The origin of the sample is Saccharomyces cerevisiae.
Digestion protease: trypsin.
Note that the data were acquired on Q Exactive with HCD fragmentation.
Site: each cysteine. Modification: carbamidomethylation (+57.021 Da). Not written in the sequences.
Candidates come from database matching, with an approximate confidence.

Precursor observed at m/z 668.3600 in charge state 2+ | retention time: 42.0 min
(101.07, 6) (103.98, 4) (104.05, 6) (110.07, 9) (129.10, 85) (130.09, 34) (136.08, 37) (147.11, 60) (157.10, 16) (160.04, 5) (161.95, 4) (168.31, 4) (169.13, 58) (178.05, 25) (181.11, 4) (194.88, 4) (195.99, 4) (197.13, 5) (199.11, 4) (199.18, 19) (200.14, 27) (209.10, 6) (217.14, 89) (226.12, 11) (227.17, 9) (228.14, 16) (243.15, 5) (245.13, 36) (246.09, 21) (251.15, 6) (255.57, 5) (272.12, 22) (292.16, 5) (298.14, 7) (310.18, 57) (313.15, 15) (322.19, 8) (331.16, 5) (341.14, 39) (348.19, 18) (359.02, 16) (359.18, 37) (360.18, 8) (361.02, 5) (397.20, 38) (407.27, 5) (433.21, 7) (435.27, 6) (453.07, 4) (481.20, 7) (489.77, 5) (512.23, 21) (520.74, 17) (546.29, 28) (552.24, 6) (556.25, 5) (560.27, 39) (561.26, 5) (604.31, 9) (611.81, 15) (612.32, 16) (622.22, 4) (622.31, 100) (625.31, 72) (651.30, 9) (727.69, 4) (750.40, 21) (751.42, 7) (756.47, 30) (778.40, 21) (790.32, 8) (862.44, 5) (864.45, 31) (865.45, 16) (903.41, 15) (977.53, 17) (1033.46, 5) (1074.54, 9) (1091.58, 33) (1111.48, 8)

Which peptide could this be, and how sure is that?
IMNLNKPSQYK
Estimated confidence: high, 90%

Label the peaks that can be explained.
y1 147.11
y2 310.18
y5 622.31
y6 750.40
y7 864.45
y8 977.53
y9 1091.58
y9 2+ 546.29
y10 2+ 611.81
b2 245.13
b3 359.18
y1-H2O 129.10
y1-NH3 130.09
y2-H2O 292.16
y5-H2O 604.31
y9-NH3 1074.54
a2 217.14
NL-CO internal 200.14
NL internal 228.14
MN internal 246.09
PSQ internal 313.15
Q immonium 101.07
M immonium 104.05
Y immonium 136.08
y10 2+ isotope 612.32

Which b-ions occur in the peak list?
b2 and b3.